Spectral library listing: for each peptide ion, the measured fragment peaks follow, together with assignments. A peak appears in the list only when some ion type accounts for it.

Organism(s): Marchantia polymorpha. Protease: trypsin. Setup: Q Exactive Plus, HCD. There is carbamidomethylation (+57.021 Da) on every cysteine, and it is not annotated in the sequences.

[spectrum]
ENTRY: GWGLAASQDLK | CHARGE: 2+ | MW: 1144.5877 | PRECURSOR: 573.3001
mz|Height|assignment
129.10|65|y1-H2O
130.09|22|y1-NH3
147.11|38|y1
216.11|71|a2
244.11|63|b2
260.20|21|y2
301.13|63|b3
590.31|28|y5
661.35|44|y6
732.39|94|y7
902.49|100|y9
Certainty: 0.99

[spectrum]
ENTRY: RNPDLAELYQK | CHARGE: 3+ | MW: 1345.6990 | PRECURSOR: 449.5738
mz|Height|assignment
101.07|6|imm. Q
102.06|15|imm. E
129.10|29|y1-H2O
130.09|12|y1-NH3
136.08|34|imm. Y
147.11|17|y1
201.09|9|int. AE
257.16|12|y2-H2O
258.14|18|y2-NH3
271.15|29|b2
275.17|11|y2
292.13|13|int. YQ
314.17|7|int. LAE
438.23|24|y3
483.23|100|b4
551.32|19|y4
596.31|50|b5
639.35|6|a6
662.35|8|y5-H2O
667.35|17|b6
680.36|25|y5
751.40|17|y6
796.39|14|b7
Certainty: 0.99

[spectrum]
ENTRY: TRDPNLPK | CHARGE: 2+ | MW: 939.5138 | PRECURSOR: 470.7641
mz|Height|assignment
129.10|55|y1-H2O
130.09|16|y1-NH3
147.11|42|y1
226.15|24|y2-H2O
244.17|100|y2
357.25|8|y3
373.18|43|b3
462.25|10|prec-NH3++
568.34|21|y5
584.28|45|b5
669.37|66|a6
697.36|74|b6
Certainty: 0.98

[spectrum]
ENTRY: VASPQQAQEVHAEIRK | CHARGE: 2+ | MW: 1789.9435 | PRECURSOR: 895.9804
mz|Height|assignment
171.11|7|b2
226.12|11|int. PQ
258.14|6|b3
303.21|10|y2
354.18|9|int. PQQ
416.30|17|y3
545.34|10|y4
611.32|7|b6
616.37|16|y5
682.34|7|b7
710.37|6|y12-NH3++
753.44|31|y6
758.40|7|y13-H2O++
758.90|11|y13-NH3++
767.41|100|y13++
801.92|9|y14-H2O++
802.42|10|y14-NH3++
810.92|61|y14++
846.44|7|y15++
846.95|9|y15++ iso1
852.50|13|y7
886.97|16|prec-H2O++
887.47|32|prec-NH3++
981.55|13|y8
1109.61|20|y9
1175.57|8|b11
1180.64|25|y10
1308.70|15|y11
1375.65|7|b13
1533.81|7|y13
Certainty: 0.99